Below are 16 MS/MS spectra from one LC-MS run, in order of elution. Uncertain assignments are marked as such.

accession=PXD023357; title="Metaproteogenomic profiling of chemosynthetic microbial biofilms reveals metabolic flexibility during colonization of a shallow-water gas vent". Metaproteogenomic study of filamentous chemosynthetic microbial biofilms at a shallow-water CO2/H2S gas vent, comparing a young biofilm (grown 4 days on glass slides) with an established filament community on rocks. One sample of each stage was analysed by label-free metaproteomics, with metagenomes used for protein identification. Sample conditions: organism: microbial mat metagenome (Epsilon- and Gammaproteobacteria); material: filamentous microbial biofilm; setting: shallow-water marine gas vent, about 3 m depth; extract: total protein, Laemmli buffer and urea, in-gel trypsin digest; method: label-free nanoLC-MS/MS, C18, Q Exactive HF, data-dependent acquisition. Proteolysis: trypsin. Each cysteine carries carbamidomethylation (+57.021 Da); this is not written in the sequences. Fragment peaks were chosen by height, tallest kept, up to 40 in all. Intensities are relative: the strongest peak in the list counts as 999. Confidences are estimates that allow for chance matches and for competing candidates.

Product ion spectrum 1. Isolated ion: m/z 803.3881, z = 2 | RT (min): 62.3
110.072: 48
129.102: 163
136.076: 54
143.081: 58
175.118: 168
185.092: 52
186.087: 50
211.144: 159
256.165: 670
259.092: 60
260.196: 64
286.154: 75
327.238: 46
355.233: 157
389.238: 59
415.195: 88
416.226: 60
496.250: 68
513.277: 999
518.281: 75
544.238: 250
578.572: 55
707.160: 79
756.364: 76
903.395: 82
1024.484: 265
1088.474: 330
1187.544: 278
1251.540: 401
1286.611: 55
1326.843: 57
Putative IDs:
1. AALVYGQM[Oxidation]NEPP[Oxidation]GAR, probability 0.70
Labelled peaks:
mz,ion
175.118,y1
416.226,y4
513.277,y5
756.364,y7
903.395,y8
1088.474,y10
1251.540,y11
143.081,b2
256.165,b3
355.233,b4
286.154,y3-NH3
496.250,y5-NH3
1024.484,y10-CH4SO
1187.544,y11-CH4SO
1286.611,y12-CH4SO
327.238,a4
186.087,internal GQ
136.076,Imm-Y

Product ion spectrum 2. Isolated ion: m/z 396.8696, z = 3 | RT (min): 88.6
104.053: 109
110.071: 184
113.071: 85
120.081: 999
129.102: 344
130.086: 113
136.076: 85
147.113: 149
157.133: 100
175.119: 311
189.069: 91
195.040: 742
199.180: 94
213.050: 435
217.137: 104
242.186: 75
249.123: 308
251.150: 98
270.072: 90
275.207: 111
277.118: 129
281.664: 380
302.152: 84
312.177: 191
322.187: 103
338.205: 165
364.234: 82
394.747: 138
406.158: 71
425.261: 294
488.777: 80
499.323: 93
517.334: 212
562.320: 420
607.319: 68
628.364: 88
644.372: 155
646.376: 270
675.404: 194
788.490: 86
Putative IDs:
1. DN[Ammonia-loss]GMLLHIHR, probability 0.75
Labelled peaks:
mz,ion
175.119,y1
312.177,y2
425.261,y3
562.320,y4
281.664,y4++
675.404,y5
338.205,y5++
788.490,y6
394.747,y6++
488.777,y8++
213.050,b2
270.072,b3
195.040,b2-H2O
189.069,internal GM
251.150,internal LH
302.152,internal GML
364.234,internal LLH
104.053,Imm-M
110.071,Imm-H

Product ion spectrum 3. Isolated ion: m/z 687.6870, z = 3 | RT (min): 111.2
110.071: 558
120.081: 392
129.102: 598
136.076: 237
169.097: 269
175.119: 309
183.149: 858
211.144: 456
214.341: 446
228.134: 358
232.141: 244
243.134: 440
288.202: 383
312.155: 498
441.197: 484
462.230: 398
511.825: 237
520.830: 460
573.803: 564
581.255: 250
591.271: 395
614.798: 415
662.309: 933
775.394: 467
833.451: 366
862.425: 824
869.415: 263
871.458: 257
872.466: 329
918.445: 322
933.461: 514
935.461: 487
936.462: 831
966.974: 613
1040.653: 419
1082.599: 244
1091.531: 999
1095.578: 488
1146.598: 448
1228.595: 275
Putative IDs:
1. KPVDFVFHGGSGSSLEEIR, probability 0.90
Chemical formula: C92H141N25O29
Termini: one end was not made by the enzyme
Labelled peaks:
mz,ion
175.119,y1
288.202,y2
1091.531,y11
918.445,y17++
966.974,y18++
833.451,b7
1228.595,b12
614.798,b12++
935.461,b18-NH3++
312.155,internal PVD
110.071,Imm-H
120.081,Imm-F

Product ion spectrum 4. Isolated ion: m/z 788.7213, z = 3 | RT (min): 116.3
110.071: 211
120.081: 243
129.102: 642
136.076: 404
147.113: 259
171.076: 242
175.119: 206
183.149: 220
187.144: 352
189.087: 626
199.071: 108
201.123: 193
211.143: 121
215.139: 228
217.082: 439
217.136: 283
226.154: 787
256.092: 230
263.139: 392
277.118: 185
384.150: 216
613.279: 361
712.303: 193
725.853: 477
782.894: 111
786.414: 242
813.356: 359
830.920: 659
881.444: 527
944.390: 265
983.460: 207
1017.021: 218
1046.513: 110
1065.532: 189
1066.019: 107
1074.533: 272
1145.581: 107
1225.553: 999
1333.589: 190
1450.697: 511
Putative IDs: none found

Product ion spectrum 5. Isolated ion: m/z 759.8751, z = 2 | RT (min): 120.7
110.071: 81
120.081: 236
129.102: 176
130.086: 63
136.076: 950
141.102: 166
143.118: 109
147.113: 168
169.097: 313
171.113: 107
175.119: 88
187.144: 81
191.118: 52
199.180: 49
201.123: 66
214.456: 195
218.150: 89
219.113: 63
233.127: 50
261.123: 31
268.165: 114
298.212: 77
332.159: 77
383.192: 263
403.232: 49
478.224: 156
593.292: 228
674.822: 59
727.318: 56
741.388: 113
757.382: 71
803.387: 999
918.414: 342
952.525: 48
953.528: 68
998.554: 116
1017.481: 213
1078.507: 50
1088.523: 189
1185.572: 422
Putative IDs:
1. GIYPAVDPLDS[Formyl]TSR, probability 0.30
2. GIYPAVDPLDSTS[Formyl]R, probability 0.30
3. GIYPAVDPLDST[Formyl]SR, probability 0.25
Labelled peaks (best match):
mz,ion
175.119,y1
478.224,y4
803.387,y7
918.414,y8
1017.481,y9
1088.523,y10
1185.572,y11
593.292,y11++
674.822,y12++
171.113,b2
143.118,a2
141.102,internal PA-CO
169.097,internal PA
233.127,internal YP-CO
261.123,internal YP
268.165,internal PAV
332.159,internal YPA
383.192,internal PAVD
136.076,Imm-Y

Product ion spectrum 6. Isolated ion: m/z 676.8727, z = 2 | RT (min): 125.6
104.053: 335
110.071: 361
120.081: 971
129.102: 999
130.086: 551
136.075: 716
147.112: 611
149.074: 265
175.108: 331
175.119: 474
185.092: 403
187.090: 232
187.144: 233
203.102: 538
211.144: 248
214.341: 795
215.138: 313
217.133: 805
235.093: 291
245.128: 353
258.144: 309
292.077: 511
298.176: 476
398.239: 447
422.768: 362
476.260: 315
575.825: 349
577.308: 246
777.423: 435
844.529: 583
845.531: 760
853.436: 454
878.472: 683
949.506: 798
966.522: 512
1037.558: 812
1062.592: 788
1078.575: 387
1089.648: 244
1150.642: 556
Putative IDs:
1. TTLAIDTIINQK with a sodium ion in place of a proton (+21.982 Da) (unlocalised), probability 0.85
Labelled peaks:
mz,ion
147.112,y1
853.436,y7
966.522,y8
1037.558,y9
1150.642,y10
575.825,y10++
203.102,b2
1078.575,b10
129.102,y1-H2O
130.086,y1-NH3
258.144,y2-NH3
185.092,b2-H2O
298.176,b3-H2O
175.108,a2

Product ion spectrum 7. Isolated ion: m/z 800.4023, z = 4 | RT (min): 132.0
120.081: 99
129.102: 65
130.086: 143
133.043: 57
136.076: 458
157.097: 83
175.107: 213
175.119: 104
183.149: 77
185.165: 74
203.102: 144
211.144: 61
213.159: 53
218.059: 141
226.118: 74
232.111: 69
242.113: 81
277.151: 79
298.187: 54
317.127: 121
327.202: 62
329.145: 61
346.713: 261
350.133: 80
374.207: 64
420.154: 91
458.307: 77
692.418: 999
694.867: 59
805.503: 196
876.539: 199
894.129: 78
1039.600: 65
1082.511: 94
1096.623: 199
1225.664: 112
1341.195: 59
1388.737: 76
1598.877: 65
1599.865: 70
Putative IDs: no reliable match

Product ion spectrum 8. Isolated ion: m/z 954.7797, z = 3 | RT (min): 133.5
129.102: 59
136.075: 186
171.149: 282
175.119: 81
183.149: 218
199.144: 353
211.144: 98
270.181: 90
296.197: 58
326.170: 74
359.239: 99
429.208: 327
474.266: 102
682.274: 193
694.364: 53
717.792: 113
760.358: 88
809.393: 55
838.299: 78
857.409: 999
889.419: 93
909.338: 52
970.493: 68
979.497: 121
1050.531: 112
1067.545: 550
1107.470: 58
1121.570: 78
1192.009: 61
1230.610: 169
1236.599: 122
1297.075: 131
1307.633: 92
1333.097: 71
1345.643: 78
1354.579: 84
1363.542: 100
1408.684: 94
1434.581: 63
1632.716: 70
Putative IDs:
1. VVAPLDTNCDPDVVDYPIPGNDDAIR with a sodium ion in place of a proton (+21.982 Da); the site is not settled, probability 0.90
Labelled peaks:
mz,ion
175.119,y1
359.239,y3
474.266,y4
760.358,y7
857.409,y8
429.208,y8++
970.493,y9
1067.545,y10
1230.610,y11
1345.643,y12
1192.009,y21++
1297.075,y23++
199.144,b2
270.181,b3
1107.470,b10
1632.716,b15
171.149,a2
183.149,internal PL-CO
211.144,internal PL
326.170,internal PLD
136.075,Imm-Y

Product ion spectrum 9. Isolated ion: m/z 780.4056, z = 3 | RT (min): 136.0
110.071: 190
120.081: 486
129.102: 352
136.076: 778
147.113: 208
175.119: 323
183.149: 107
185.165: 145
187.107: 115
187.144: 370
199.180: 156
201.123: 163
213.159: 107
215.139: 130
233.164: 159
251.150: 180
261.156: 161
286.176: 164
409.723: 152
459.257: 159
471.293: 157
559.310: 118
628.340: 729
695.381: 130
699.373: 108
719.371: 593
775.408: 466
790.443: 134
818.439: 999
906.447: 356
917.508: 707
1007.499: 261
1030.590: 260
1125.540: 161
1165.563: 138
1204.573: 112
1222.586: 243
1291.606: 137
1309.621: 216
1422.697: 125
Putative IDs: not identified

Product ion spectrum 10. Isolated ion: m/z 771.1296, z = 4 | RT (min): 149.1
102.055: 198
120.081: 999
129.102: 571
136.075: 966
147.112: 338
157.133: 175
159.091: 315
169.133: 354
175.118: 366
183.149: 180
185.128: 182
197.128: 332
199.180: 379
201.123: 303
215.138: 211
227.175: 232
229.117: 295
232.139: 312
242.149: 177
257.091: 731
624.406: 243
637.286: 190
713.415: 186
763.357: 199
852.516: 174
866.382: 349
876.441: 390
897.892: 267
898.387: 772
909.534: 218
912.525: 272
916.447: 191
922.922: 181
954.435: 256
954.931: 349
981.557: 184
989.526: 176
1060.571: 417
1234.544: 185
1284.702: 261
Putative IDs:
1. YKDLQDIIAILGM[Oxidation]DELS[Formyl]EEDKNTVER, probability 0.20
2. YKDLQDIIAILGM[Oxidation]DELSEEDKNT[Formyl]VER, probability 0.20
Labelled peaks (best match):
mz,ion
175.118,y1
1234.544,y10
898.387,y15++
954.931,y16++
763.357,b6
876.441,b7
989.526,b8
1060.571,b9
866.382,y15-CH4SO++
922.922,y16-CH4SO++
102.055,Imm-E
136.075,Imm-Y

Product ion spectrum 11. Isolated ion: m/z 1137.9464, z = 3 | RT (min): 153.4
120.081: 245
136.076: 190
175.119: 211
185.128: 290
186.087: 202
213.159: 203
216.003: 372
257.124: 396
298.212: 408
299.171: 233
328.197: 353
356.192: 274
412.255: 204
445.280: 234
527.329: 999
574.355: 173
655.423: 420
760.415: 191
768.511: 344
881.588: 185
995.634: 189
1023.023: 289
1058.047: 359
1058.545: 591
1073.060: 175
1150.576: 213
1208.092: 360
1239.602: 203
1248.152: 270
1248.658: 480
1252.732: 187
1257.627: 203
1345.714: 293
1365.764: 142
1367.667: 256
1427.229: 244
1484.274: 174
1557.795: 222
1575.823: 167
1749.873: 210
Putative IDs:
1. SIIFIDEIHTLVGAGATSGGSMDAANLLKPALAR via the M+2 peak, probability 0.60
Labelled peaks:
mz,ion
175.119,y1
527.329,y5
655.423,y6
768.511,y7
881.588,y8
995.634,y9
1252.732,y12
574.355,b5
1208.092,b25++
1365.764,y13-H2O
186.087,internal GAG
257.124,internal AAN
299.171,internal ANL
412.255,internal ANLL
120.081,Imm-F

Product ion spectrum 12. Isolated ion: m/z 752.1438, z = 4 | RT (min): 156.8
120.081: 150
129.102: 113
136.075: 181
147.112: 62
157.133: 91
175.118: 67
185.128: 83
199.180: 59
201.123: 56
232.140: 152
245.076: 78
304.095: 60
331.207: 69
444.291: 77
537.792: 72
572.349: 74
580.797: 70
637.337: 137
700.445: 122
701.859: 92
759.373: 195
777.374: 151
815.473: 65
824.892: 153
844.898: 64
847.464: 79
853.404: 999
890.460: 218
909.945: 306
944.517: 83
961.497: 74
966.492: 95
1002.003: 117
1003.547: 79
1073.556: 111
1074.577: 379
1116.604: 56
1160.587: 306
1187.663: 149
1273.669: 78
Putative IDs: none found

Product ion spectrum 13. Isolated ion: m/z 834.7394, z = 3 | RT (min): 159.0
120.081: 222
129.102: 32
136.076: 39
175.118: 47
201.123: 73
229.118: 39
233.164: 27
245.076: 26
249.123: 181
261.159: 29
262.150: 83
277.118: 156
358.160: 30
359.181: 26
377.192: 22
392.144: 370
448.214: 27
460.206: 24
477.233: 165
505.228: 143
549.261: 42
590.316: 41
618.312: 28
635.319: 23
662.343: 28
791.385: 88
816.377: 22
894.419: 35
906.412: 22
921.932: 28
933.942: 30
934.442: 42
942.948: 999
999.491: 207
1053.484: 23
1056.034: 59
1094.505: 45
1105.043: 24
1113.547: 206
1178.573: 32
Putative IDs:
1. FEDIIPGVTVVEQFDELTGESR + a sodium ion in place of a proton (+21.982 Da) (site open), probability 0.90
Labelled peaks:
mz,ion
175.118,y1
262.150,y2
448.214,y4
549.261,y5
662.343,y6
791.385,y7
906.412,y8
1053.484,y9
816.377,y14++
894.419,y16++
942.948,y17++
999.491,y18++
1056.034,y19++
1113.547,y20++
277.118,b2
392.144,b3
505.228,b4
618.312,b5
933.942,y17-H2O++
934.442,y17-NH3++
249.123,a2
477.233,a4
590.316,a5
201.123,internal VT
229.118,internal DI
245.076,internal ED
358.160,internal EDI
120.081,Imm-F

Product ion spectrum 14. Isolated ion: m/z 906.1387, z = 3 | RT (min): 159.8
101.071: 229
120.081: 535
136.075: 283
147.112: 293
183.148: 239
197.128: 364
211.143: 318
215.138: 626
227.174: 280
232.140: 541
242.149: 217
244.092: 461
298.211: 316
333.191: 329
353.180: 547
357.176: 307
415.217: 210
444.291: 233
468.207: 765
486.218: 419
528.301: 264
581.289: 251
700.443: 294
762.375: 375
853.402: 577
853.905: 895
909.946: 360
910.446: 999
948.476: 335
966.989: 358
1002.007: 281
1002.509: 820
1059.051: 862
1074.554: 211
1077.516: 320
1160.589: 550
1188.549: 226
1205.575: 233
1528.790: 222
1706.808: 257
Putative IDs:
1. ELKDIIAILGMDELSEEDRSLVAR via the M+1 peak, probability 0.90
Chemical formula: C116H199N31O41S
Labelled peaks:
mz,ion
1074.554,y9
1706.808,y15
853.905,y15++
910.446,y16++
966.989,y17++
1002.509,y18++
1059.051,y19++
215.138,a2
298.211,internal IIA

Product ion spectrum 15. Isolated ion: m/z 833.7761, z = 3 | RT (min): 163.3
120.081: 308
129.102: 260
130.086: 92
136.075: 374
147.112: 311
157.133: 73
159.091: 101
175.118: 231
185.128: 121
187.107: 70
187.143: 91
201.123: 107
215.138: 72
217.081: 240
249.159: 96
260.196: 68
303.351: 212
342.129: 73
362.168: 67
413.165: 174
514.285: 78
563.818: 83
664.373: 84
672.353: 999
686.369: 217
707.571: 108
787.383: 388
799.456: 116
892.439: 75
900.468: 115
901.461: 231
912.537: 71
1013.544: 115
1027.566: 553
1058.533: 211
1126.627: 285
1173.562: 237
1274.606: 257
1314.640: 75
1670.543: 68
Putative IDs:
1. TDLDKLILN[Deamidated]VVTDGTLDPEDAIK, probability 0.90
Chemical formula: C109H183N25O41
Labelled peaks:
mz,ion
147.112,y1
260.196,y2
672.353,y6
787.383,y7
900.468,y8
1058.533,y10
1173.562,y11
1274.606,y12
217.081,b2
686.369,b6
799.456,b7
912.537,b8
1027.566,b9
514.285,b9++
1126.627,b10
563.818,b10++
129.102,y1-H2O
130.086,y1-NH3
157.133,internal AI-CO
185.128,internal AI
187.143,internal TL-CO
201.123,internal VT
215.138,internal TL
342.129,internal DPE
413.165,internal PEDA

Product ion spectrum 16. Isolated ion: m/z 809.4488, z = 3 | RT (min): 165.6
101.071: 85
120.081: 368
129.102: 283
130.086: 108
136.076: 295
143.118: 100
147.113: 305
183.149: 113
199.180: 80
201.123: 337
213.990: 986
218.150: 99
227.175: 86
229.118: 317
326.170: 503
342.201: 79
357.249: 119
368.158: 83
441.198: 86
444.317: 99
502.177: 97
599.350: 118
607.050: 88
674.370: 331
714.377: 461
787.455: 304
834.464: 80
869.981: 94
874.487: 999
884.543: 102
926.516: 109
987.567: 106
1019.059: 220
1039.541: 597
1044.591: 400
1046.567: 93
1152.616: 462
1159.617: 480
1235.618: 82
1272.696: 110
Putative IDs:
1. SKGNVLDPIDLIDGISLEDLVAK via the M+2 peak, probability 0.99
Chemical formula: C107H182N26O37
Labelled peaks:
mz,ion
147.113,y1
218.150,y2
674.370,y6
787.455,y7
874.487,y8
987.567,y9
1044.591,y10
1159.617,y11
1272.696,y12
599.350,b6
714.377,b7
1039.541,b10
1152.616,b11
129.102,y1-H2O
130.086,y1-NH3
201.123,y2-NH3
199.180,internal LI-CO
227.175,internal LI
229.118,internal LD
326.170,internal LDP
342.201,internal IDL
441.198,internal DPID